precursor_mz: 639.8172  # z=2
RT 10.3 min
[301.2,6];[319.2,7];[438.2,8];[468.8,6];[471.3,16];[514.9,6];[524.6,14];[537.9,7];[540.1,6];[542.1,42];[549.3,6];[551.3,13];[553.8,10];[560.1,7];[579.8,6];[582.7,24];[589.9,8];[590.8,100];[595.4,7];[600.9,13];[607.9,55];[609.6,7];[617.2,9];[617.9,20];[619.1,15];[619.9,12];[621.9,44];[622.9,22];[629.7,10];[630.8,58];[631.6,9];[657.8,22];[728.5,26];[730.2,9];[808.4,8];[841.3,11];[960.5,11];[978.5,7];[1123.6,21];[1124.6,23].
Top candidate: (+229.16)-AHYETEGSR - very likely, 95%
Mods: a TMT 6/10/11-plex tag on the N-terminus; Formula: C51[13C]4H84N15[15N]O19; Calculated mass: 1277.6203 Da; Share of listed intensity explained: 16%; Order taken from the database: Y3-E4, T5-E6, G7-R9
Fragment assignments:
y3+: 319.2
b2+: 438.2
y5+: 549.3
precursor-H2O++: 630.8
b4+: 730.2
y7+: 841.3
b6+: 960.5
y8+: 978.5

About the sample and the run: Organism of origin: Homo sapiens. Experimental condition: fraction: 5. Proteolytic enzyme: trypsin. Fragmentation: CID; instrument: Orbitrap Fusion Lumos. Fragment masses are of low resolution, good to about 0.5 m/z.